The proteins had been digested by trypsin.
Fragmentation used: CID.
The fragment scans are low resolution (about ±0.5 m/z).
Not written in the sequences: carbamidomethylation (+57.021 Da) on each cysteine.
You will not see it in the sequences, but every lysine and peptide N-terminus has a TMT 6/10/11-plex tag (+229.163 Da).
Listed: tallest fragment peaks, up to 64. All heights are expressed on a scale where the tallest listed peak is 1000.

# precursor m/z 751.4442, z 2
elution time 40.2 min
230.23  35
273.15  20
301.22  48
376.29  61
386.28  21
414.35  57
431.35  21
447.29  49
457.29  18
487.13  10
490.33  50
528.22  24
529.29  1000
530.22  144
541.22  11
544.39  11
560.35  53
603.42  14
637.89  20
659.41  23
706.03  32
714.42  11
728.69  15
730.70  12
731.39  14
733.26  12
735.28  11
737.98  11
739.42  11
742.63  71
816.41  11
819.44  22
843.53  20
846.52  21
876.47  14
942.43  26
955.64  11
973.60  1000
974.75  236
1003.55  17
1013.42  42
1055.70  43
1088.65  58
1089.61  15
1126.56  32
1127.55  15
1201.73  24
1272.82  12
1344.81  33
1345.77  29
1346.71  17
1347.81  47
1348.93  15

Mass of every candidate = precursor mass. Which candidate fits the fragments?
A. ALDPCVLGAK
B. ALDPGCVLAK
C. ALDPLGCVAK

B; ALDPGCVLAK. Matches among the b and y ions: 13 for A, 18 for B and 15 for C.

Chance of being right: 99%
Fragment ions:
b1: 301.22
y1: 376.29
a2: 386.28
b2: 414.35
y2: 447.29
b3: 529.29
b3 iso1: 530.22
y3: 560.35
y4: 659.41
precursor-H2O++: 742.63
y5: 819.44
b6: 843.53
b7: 942.43
y7: 973.60
y7 iso1: 974.75
b8: 1055.70
y8: 1088.65
y8 iso1: 1089.61
b9: 1126.56
b9 iso1: 1127.55
y9: 1201.73